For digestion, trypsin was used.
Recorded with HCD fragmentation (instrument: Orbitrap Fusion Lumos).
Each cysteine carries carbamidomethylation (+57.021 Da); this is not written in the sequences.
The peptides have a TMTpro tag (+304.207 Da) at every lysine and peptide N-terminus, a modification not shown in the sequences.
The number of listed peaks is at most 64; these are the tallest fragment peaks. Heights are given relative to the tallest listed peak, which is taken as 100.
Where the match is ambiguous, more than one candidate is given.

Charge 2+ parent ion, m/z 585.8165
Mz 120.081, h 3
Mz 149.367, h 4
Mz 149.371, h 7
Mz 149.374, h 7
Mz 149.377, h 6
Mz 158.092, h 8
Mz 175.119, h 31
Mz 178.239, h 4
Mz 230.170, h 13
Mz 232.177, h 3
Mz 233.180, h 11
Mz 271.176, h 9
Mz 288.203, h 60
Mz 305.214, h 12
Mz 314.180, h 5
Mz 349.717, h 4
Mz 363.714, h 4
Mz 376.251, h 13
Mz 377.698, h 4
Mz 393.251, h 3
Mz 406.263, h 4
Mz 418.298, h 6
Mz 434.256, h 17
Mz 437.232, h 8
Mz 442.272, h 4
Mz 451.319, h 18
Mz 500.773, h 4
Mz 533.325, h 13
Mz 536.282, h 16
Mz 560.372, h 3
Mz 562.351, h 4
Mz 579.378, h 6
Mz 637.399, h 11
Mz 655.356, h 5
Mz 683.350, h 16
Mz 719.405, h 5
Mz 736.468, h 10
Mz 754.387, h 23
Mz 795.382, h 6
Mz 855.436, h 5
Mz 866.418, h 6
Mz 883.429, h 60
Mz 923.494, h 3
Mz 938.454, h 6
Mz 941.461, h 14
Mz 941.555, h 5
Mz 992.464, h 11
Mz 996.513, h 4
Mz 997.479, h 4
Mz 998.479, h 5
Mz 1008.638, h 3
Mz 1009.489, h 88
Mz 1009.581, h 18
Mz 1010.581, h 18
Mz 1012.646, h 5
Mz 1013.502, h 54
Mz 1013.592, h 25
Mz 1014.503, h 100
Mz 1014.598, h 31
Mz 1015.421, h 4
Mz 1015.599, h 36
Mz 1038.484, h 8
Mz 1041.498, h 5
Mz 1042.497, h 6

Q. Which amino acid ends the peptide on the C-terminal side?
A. Arginine, written R.

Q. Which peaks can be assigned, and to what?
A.
y1 +R	175.119
y2 +L	288.203
y6	795.382
b1 +A	376.251
b2 +C	536.282
b3 +F	683.350
b4 +A	754.387
b5 +E	883.429
b6 +L	996.513
y1-17	158.092
y2-17	271.176
a3	655.356
a5	855.436
imm(F)	120.081
whole tag	305.214

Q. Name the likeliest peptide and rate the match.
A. ACFAELR - 0.99